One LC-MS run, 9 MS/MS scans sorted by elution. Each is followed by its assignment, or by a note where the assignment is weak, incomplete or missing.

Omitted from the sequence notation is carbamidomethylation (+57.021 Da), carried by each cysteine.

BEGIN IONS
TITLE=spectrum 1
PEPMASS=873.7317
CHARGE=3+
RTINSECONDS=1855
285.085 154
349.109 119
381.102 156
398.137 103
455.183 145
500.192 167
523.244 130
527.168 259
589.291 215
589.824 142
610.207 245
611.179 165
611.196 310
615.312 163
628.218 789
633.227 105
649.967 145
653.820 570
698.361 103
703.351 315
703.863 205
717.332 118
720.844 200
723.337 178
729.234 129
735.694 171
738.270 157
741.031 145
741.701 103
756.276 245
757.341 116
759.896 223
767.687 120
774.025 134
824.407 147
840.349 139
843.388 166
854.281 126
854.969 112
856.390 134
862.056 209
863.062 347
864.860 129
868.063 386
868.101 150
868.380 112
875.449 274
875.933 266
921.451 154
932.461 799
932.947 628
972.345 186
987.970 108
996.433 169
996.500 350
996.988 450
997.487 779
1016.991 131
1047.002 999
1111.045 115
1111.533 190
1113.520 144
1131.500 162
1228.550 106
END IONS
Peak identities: b4-H2O at 381.10 | b5 at 527.17 | y11²⁺ at 589.29 | b6-H2O at 610.21 | b6-NH3 at 611.20 | b6 at 628.22 | y12²⁺ at 653.82 | y13²⁺ at 703.35 | b7-H2O at 738.27 | b7 at 756.28 | y14²⁺ at 759.90 | y15²⁺ at 824.41 | b8-NH3 at 854.28 | p-NH3³⁺ at 868.06 | y17²⁺ at 932.46 | b9 at 972.35 | y18-NH3²⁺ at 987.97 | y18²⁺ at 996.50 | y19²⁺ at 1047.00 | y20²⁺ at 1111.05 | b23-NH3²⁺ at 1228.55
Rank 1: D[-18.0106]GEDQTQDTELVETRPAGDGTFQK (speculative); alternatively DGED[-18.0106]QTQDTELVETRPAGDGTFQK (speculative); alternatively DGE[-18.0106]DQTQDTELVETRPAGDGTFQK (speculative)
The doubt is over which residue is modified.
Precursor neutral mass: 2618.173 Da

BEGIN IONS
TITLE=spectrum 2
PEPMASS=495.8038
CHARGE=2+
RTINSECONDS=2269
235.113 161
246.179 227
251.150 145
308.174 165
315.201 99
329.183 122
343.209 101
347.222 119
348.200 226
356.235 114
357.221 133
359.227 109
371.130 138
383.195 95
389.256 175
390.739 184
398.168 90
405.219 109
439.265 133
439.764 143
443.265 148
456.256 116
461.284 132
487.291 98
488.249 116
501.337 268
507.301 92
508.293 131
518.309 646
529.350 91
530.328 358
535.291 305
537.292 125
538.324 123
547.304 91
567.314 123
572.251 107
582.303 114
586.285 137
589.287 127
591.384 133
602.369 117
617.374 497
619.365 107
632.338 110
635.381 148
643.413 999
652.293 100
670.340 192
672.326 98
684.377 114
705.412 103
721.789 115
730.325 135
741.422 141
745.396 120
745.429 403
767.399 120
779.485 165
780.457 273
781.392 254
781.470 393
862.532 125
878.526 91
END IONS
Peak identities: y2 at 246.18 | b3 at 348.20 | y7²⁺ at 390.74 | b4 at 461.28 | p-NH3²⁺ at 487.29 | b5 at 518.31 | y5 at 530.33 | b6 at 617.37 | y6 at 643.41 | b7 at 745.43 | y7 at 780.46
Rank 1: [+26.0157]-LAHLGVQVK (fair)
Precursor neutral mass: 989.593 Da

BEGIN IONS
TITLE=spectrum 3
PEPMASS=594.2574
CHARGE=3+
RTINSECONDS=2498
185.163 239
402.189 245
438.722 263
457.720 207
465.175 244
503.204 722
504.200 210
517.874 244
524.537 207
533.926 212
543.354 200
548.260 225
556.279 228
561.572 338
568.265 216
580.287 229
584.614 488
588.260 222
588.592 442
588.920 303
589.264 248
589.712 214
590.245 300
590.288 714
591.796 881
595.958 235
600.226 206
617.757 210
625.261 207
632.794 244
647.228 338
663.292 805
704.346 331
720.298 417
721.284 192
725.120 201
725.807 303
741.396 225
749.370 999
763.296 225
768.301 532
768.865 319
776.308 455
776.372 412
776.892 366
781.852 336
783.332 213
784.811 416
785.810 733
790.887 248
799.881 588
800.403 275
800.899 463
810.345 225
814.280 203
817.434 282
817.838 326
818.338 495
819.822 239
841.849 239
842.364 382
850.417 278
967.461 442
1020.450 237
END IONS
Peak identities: a2 at 185.16 | y8²⁺ at 465.18 | b8²⁺ at 503.20 | y5 at 548.26 | p-H2O³⁺ at 588.26 | p-NH3³⁺ at 588.59 | y6 at 663.29 | y12²⁺ at 720.30 | y13-NH3²⁺ at 776.31 | y7 at 776.37 | y13²⁺ at 784.81 | b14²⁺ at 817.84 | b14²⁺ M+1 at 818.34
Rank 1: VIEHIMEDLDTNADK with a calcium ion in place of two protons (+37.947 Da) (unlocalised) (good)
Precursor neutral mass: 1779.750 Da

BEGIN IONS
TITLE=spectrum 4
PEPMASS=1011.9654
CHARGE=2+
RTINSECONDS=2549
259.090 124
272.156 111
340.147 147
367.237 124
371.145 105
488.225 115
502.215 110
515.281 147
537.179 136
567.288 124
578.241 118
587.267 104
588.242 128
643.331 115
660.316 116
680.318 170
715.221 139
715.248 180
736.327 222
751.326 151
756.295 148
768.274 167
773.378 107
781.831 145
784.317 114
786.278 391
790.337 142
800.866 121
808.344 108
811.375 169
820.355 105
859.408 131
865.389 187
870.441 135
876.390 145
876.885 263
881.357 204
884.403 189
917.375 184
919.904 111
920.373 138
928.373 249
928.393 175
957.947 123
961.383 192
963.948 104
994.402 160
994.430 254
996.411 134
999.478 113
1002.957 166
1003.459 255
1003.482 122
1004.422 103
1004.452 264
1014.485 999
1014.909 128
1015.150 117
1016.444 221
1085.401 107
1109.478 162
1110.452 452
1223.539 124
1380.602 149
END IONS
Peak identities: b3 at 272.16 | b4-H2O at 367.24 | b6 at 643.33 | y7 at 751.33 | b8-H2O at 811.38 | y8 at 865.39 | y16²⁺ at 876.39 | y16²⁺ M+1 at 876.89 | y17²⁺ at 919.90 | y9 at 994.43 | p-H2O²⁺ at 1002.96 | p-NH3²⁺ at 1003.46 | y13 at 1380.60
Rank 1: LASLEEEGSLENADSTAMR (fair)
Precursor neutral mass: 2021.916 Da

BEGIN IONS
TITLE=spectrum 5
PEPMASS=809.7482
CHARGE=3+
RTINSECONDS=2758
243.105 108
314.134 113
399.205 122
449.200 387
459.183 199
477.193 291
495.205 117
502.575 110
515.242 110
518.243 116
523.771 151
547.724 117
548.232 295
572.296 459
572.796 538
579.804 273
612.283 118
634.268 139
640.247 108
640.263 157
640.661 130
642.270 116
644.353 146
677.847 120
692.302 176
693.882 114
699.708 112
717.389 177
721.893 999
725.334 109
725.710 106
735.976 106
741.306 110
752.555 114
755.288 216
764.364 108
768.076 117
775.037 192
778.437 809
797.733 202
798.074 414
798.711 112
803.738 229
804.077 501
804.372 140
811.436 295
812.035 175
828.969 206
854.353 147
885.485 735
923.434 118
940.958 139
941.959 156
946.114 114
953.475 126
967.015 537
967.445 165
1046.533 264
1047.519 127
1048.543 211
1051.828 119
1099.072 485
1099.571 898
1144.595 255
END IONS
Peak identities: b3-H2O at 314.13 | b4-H2O at 477.19 | b4 at 495.21 | y10²⁺ at 579.80 | b5-H2O at 640.26 | PN[+0.9840]ATQE internal at 642.27 | y13²⁺ at 721.89 | b6-H2O at 755.29 | y14²⁺ at 778.44 | p-H2O³⁺ at 803.74 | p-NH3³⁺ at 804.08 | b7-H2O at 854.35 | y16²⁺ at 885.49 | y17²⁺ at 967.02 | b8-H2O at 967.45 | y18²⁺ at 1048.54 | y19²⁺ at 1099.07 | y19²⁺ M+1 at 1099.57
Rank 1: ETTYYDVLGVKPN[+0.9840]ATQEELKK (fair); alternatively ETTYYDVLGVKPNATQ[+0.9840]EELKK (speculative)
The doubt is over which residue is modified.
Precursor neutral mass: 2426.223 Da

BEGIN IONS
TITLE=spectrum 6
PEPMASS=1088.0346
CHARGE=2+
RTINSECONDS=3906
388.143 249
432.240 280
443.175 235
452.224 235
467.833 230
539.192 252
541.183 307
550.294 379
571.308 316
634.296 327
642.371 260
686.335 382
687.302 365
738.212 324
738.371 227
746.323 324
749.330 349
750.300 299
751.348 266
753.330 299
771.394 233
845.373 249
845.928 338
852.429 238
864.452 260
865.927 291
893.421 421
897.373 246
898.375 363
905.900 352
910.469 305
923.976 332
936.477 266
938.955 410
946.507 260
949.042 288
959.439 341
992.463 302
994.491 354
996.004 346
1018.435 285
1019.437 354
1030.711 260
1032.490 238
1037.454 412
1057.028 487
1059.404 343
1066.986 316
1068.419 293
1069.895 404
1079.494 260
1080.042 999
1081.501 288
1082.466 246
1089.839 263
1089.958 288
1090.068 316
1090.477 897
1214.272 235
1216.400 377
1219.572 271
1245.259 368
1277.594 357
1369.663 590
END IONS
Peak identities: b4 at 388.14 | y4 at 432.24 | b7 at 750.30 | y8 at 864.45 | b8 at 897.37 | y9-NH3 at 946.51
Rank 1: NTN[+0.9840]GSQFFITTVPTPHLDGK (tentative); alternatively N[+0.9840]TNGSQFFITTVPTPHLDGK (speculative)
The doubt is over which residue is modified.
Precursor neutral mass: 2174.055 Da

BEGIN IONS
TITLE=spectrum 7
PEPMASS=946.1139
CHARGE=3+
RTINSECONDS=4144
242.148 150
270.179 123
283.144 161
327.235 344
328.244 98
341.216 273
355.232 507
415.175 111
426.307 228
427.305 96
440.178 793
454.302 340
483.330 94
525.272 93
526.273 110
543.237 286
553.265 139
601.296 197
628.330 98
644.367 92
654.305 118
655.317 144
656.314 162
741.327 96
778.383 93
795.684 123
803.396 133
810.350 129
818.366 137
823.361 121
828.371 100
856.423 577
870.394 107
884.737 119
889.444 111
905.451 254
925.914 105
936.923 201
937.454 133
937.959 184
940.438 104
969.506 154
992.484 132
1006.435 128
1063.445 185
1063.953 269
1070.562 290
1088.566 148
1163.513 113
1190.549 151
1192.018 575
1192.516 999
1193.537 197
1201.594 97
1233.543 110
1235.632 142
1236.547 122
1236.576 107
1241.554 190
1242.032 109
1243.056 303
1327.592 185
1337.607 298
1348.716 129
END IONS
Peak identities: b3 at 242.15 | GLV internal at 270.18 | a4 at 327.24 | AGLV internal at 341.22 | b4 at 355.23 | a5 at 426.31 | b5 at 454.30 | y11²⁺ at 601.30 | y8 at 856.42 | y25³⁺ at 884.74 | p-NH3³⁺ at 940.44 | y9 at 969.51 | y19²⁺ at 1063.45 | y19²⁺ M+1 at 1063.95 | y10 at 1070.56 | y21²⁺ at 1163.51 | y22²⁺ at 1192.02 | y22²⁺ M+1 at 1192.52 | y11 at 1201.59 | y23²⁺ at 1241.55
Rank 1: IAGLVGSIDNDFCGTDMTIGTDSALHR (good)
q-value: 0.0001
Precursor neutral mass: 2835.320 Da
Termini: one end was not made by the enzyme

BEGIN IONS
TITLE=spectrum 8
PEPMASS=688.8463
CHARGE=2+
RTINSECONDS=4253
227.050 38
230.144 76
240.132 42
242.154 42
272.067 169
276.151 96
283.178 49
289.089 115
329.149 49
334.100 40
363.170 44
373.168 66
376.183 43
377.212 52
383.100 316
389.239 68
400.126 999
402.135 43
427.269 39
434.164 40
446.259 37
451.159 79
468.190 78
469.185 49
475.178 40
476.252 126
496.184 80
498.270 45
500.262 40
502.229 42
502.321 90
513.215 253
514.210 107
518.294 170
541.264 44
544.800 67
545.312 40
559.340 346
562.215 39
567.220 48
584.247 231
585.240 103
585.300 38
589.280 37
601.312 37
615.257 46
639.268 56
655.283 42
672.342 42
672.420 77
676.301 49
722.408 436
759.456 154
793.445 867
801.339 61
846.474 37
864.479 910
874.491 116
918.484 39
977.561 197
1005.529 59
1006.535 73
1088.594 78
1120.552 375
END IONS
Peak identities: b2-NH3 at 272.07 | y2 at 276.15 | b3-NH3 at 383.10 | y3 at 389.24 | b3 at 400.13 | b4-NH3 at 496.18 | y4 at 502.32 | b4 at 513.22 | y10²⁺ at 544.80 | y5 at 559.34 | b5-NH3 at 567.22 | b5 at 584.25 | b6 at 655.28 | y6 at 722.41 | y7 at 793.45 | y8-H2O at 846.47 | y8 at 864.48 | y9 at 977.56 | y10 at 1088.59
Rank 1: CQQ[-17.0265]LAAYGILEK (fair); alternatively CQ[-17.0265]QLAAYGILEK (speculative)
The doubt is over which residue is modified.
Precursor neutral mass: 1375.678 Da

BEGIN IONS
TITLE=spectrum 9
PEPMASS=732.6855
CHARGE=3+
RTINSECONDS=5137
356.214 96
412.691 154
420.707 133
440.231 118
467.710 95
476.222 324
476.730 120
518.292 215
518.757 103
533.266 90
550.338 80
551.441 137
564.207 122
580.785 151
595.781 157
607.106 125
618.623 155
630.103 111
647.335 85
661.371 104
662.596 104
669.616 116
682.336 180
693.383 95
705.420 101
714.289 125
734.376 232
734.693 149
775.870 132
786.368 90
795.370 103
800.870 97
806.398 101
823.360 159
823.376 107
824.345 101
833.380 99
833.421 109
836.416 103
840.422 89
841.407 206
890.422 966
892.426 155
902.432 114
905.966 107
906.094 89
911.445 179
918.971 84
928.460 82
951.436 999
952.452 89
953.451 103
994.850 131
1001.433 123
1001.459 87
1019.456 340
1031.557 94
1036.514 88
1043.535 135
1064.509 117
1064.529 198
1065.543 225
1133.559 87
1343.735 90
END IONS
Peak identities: b7-NH3²⁺ at 467.71 | b7²⁺ at 476.22 | y4 at 518.29 | b9-NH3²⁺ at 580.79 | y5 at 647.34 | b11²⁺ at 682.34 | b6 at 823.38 | y8 at 890.42 | b7 at 951.44 | y9-H2O at 1001.46 | y9 at 1019.46 | b8 at 1064.53
Rank 1: N[+0.9840]FHIFYQLLEGGEEETLR (good)
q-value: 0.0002
Precursor neutral mass: 2195.035 Da

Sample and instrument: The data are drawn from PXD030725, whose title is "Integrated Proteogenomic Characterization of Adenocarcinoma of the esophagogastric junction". Species sampled: Homo sapiens. Experimental condition: material: esophagogastric junction tissue. Digest: trypsin. Acquisition was done on autoflex.